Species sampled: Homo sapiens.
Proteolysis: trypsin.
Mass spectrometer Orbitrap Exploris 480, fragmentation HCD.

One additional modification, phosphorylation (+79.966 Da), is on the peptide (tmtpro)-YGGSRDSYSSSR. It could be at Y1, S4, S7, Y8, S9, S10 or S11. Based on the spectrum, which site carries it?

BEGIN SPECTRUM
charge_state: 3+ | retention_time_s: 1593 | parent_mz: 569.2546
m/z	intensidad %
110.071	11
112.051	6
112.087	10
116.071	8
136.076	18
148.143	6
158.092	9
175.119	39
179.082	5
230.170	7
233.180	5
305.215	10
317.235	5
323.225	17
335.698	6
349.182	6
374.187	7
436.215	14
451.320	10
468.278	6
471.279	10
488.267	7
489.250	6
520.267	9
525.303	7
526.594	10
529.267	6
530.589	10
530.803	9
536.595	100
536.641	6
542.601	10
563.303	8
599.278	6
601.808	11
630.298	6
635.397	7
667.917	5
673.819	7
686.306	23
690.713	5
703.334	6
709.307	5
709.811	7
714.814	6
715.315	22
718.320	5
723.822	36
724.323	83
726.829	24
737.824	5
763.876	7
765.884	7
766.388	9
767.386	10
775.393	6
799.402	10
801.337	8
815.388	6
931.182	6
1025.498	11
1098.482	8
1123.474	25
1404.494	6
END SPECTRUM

Putting the modification on S4 matches b1 at 468.278 and b2 at 525.303; putting it on Y1 does not. ion(s): y6 at 686.306 and y7 at 801.337 | fits: S4 | does not fit: S7. y5 at 599.278, y6 at 686.306 and y7 at 801.337 can be matched with the modification on S4, but not with it on Y8. Result: site S4, (tmtpro)-YGGS(ph)RDSYSSSR.

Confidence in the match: very strong
Peak assignments: 112.09 (imm(R-NH3)); 136.08 (imm(Y)); 158.09 (y1-NH3); 175.12 (y1); 305.22 (whole tag); 349.18 (y3); 436.22 (y4); 468.28 (b1); 525.30 (b2); 536.60 (p-H3PO4+++); 599.28 (y5); 630.30 (b9-H3PO4++); 673.82 (b10-H3PO4++); 686.31 (y6); 801.34 (y7)